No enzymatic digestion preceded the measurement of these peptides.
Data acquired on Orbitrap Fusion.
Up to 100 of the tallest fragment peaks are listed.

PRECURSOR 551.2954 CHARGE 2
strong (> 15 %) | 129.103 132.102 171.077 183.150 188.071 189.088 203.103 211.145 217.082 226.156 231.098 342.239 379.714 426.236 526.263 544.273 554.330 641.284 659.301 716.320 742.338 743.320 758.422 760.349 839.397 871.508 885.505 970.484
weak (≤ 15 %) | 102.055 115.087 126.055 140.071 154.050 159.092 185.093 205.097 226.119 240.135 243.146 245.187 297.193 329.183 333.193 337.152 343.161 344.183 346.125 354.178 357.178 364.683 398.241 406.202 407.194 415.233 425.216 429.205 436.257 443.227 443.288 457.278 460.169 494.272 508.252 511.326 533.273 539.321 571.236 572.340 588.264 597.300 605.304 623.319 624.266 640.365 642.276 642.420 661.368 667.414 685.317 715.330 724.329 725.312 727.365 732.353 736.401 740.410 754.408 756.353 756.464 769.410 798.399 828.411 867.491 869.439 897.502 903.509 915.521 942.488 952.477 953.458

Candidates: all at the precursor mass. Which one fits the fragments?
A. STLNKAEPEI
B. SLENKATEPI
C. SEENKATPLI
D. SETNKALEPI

(C)
Number of matched b and y ions: 3 for A, 2 for B, 15 for C and 4 for D.

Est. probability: 0.99
Peaks accounted for: 102.055 is imm E; 132.102 is y1; 189.088 is a2; 217.082 is b2; 245.187 is y2; 342.239 is y3; 346.125 is b3; 398.241 is internal KATP; 415.233 is internal NKAT; 429.205 is b8^2; 443.227 is internal ENKA; 443.288 is y4; 460.169 is b4; 571.236 is b5-NH3; 588.264 is b5; 641.284 is b6-H2O; 642.276 is b6-NH3; 642.420 is y6; 659.301 is b6; 732.353 is a7; 742.338 is b7-H2O; 743.320 is b7-NH3; 756.464 is y7; 760.349 is b7; 839.397 is b8-H2O; 867.491 is y8-H2O; 885.505 is y8; 942.488 is a9; 952.477 is b9-H2O; 953.458 is b9-NH3; 970.484 is b9
Another precursor seems to contribute: TELPKAEKW/2 at m/z 551.30, with 205.097 is y1; 231.098 is b2; 333.193 is y2; 344.183 is b3; 533.273 is y4; 640.365 is b6; 661.368 is y5; 758.422 is y6; 769.410 is b7; 871.508 is y7; 897.502 is b8